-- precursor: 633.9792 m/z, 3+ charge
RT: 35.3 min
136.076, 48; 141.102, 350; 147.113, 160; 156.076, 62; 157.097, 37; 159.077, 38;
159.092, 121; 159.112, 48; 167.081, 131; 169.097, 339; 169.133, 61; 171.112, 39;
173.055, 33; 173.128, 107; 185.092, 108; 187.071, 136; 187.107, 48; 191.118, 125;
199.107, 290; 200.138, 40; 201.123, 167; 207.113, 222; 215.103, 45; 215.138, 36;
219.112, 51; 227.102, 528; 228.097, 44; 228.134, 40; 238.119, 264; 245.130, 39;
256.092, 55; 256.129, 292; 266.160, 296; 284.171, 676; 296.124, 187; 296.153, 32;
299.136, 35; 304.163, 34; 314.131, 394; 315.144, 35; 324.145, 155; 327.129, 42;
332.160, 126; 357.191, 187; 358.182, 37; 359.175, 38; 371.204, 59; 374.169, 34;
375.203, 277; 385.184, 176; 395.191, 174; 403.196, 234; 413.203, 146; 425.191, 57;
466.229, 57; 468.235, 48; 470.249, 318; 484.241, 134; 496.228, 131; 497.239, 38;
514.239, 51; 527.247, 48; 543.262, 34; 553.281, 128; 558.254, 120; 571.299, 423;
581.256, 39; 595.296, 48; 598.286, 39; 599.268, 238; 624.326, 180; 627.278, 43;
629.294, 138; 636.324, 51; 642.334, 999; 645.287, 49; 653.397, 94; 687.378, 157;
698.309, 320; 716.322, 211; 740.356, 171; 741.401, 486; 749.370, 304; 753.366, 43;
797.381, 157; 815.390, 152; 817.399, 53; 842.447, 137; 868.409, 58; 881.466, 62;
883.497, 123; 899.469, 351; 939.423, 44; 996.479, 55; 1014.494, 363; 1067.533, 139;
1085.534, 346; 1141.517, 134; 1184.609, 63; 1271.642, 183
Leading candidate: APSFPESVADGTVATWHK (98%)
Formula: C86H126N22O27 | Mass error: -0.3 ppm | Matched intensity: 84% | Bonds covered: 15 of 17 | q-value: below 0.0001 | Observed mass: 1898.916 Da
Labelled peaks:
- y5, 642.334
- y2, 284.171
- PE internal, 227.102
- y6, 741.401
- y4, 571.299
- PES internal, 314.131
- y9, 1014.494
- y8, 899.469
- a2, 141.102
- y10, 1085.534
- b2, 169.097
- b7-H2O, 698.309
- y3, 470.249
- y14++, 749.370
- y2-H2O, 266.160
- b3, 256.129
- PE-CO internal, 199.107
- a4, 375.203
- b3-H2O, 238.119
- PESVAD internal, 599.268
- b4, 403.196
- b7, 716.322
- PES-H2O internal, 296.124
- y12, 1271.642
- y5-H2O, 624.326
- b4-H2O, 385.184
- y14-H2O++, 740.356
- TV internal, 201.123
- y1, 147.113
- b8-H2O, 797.381
- WH internal, 324.145
- b8, 815.390
- PESV internal, 413.203
- y10-H2O, 1067.533
- b6, 629.294
- y7, 842.447
- AD internal, 187.071
- PESVA internal, 484.241
- b12-H2O, 1141.517
- PS-H2O internal, 167.081
- ATWH internal, 496.228
- y4-H2O, 553.281
- PSF internal, 332.160
- imm W, 159.092
- PSFPE internal, 558.254
- PS internal, 185.092
- TV-CO internal, 173.128
- y11, 1184.609
- y8-H2O, 881.466
- y6++, 371.204
- b9-H2O, 868.409
- TWH internal, 425.191
- y9-H2O, 996.479
- y12++, 636.324
- PSFPES internal, 645.287
- SV-CO internal, 159.112
- SV internal, 187.107
- a3, 228.134
- VA internal, 171.112
- FP internal, 245.130
- GT internal, 159.077
- PS-CO internal, 157.097
- FPE internal, 374.169
- DG internal, 173.055

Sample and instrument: The sample was digested using trypsin. Instrument used: Q Exactive.